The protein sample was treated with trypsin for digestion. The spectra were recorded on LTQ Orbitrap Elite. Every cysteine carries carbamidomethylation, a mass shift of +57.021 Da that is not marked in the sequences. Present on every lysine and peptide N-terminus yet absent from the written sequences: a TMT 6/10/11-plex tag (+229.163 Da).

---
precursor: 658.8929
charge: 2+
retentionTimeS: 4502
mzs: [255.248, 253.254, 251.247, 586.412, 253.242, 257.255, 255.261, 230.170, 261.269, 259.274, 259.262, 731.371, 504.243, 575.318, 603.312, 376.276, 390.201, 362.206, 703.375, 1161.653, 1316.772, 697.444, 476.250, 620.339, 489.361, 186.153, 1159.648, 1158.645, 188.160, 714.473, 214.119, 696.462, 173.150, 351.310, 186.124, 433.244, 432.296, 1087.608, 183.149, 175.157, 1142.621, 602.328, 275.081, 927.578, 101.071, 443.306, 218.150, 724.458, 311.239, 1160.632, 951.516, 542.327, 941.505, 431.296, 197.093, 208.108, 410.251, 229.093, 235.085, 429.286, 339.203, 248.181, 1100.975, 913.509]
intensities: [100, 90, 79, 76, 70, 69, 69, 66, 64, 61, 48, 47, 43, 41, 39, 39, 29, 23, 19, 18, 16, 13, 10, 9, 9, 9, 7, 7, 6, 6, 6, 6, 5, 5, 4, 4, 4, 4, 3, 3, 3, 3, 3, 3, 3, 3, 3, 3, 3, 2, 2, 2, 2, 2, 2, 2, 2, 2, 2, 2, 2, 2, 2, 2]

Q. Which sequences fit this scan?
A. CNVQPIK
P(correct): 99%

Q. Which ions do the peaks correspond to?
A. {"101.07": "immonium Q", "230.17": "whole tag", "339.20": "int QPI", "362.21": "a1", "376.28": "y1", "390.20": "b1", "476.25": "a2", "489.36": "y2", "504.24": "b2", "575.32": "a3", "586.41": "y3", "603.31": "b3", "696.46": "y4-H2O", "697.44": "y4-NH3", "703.38": "a4", "714.47": "y4", "731.37": "b4", "913.51": "a6", "927.58": "y6", "941.51": "b6", "1316.77": "prec"}

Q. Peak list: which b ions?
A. b1, b2, b3, b4 and b6.